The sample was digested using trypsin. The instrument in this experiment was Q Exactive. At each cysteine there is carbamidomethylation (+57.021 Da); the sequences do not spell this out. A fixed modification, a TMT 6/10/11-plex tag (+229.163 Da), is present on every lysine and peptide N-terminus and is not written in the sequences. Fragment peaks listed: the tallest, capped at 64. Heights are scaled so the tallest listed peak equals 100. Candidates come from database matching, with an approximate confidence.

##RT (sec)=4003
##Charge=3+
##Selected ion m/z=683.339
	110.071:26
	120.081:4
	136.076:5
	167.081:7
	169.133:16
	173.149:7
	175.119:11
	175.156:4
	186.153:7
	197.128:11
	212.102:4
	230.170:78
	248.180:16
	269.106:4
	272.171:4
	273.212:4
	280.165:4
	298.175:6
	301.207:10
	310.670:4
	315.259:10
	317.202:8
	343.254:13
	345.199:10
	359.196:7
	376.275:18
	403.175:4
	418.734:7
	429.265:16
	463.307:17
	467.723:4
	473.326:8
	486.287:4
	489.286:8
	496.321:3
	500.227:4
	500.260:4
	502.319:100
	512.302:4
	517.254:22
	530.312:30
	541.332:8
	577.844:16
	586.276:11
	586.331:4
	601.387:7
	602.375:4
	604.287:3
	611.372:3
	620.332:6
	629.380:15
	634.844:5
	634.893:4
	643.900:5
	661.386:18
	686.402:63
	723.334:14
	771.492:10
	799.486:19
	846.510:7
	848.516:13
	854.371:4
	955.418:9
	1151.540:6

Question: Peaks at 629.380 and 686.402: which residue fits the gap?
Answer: The step is 57.022; glycine (G) has residue mass 57.021 and matches it.

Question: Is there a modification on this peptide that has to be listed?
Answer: Yes, the peptide has phosphorylation on S12.

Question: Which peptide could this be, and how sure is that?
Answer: AQTVGLPVTMHS(+79.97)PNMR, probability 0.99

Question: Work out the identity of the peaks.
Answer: 502.32 a_3; 230.17 cleaved tag; 686.40 b_5; 530.31 b_3; 110.07 Imm-H; 517.25 y_4; 799.49 b_6; 169.13 internal-PV-CO; 429.27 b_2; 629.38 b_4; 723.33 y_6-H3PO4; 175.12 y_1; 586.28 y_5-H3PO4; 197.13 internal-PV; 301.21 b_1; 771.49 a_6; 955.42 y_8-H3PO4; 601.39 a_4; 1151.54 y_10-H3PO4; 298.18 internal-PVT; 512.30 b_3-H2O; 280.17 internal-PVT-H2O; 854.37 y_7-H3PO4; 212.10 internal-PN; 269.11 internal-MH; 500.23 y_4-NH3; 273.21 a_1; 403.18 y_3-NH3; 611.37 b_4-H2O

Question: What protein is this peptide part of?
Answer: Serine/threonine-protein kinase SIK2 (SIK2, Q9H0K1), residues 368 to 383.

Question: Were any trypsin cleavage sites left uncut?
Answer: No site was missed.